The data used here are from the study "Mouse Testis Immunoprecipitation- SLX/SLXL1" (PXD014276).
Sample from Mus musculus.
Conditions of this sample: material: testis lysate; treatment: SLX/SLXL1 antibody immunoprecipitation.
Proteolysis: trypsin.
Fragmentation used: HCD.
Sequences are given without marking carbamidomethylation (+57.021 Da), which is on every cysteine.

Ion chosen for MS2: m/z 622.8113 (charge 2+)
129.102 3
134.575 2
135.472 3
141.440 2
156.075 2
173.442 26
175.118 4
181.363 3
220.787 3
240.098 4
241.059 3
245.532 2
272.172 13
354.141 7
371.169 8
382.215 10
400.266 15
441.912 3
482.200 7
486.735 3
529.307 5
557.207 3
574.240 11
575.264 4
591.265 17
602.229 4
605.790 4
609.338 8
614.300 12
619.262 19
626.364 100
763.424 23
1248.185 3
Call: (pyro)-QQNQHPEKPR
Chance of being right: 99%
Mods: cyclisation to pyroglutamate on the N-terminus | Molecular formula: C52H81N19O17 | Calculated mass: 1243.6058 Da | Share of listed intensity explained: 76% | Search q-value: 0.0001 | Protein's organism: Mus musculus
Matched peaks:
y1+	175.118
b2+	240.098
y2+	272.172
b3+	354.141
QNQ internal	371.169
y6++	382.215
y3+	400.266
b4+	482.200
y4+	529.307
a5+	591.265
b5-NH3+	602.229
y5-NH3+	609.338
precursor-NH3++	614.300
b5+	619.262
y5+	626.364
y6+	763.424